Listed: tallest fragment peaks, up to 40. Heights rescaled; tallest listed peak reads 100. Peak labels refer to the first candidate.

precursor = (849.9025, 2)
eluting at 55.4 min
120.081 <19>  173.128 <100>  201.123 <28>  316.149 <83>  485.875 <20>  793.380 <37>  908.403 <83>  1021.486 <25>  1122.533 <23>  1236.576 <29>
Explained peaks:
793.380,y7
908.403,y8
1021.486,y9
1122.533,y10
1236.576,y11
201.123,b2
316.149,b3
173.128,a2
120.081,F immonium
Candidate: SIDFNTIDGFQGQEK (confidence 99%)
Mods: none
Formula: C74H111N19O27
Species: Saccharomyces cerevisiae
Order not shown by the fragments: S1-I2, G9-K15

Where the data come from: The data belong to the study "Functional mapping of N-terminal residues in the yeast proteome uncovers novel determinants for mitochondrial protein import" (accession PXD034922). The sample material stems from Saccharomyces cerevisiae. Sample details: strain: BY4741; material: cells; genotype: ARD1-protein A tagged; treatment: bait Ard1p (NatA); extract: IgG affinity purification of translating ribosomes (sel-TRAP). Proteins were proteolysed with trypsin. Instrument and fragmentation method: Q Exactive, HCD.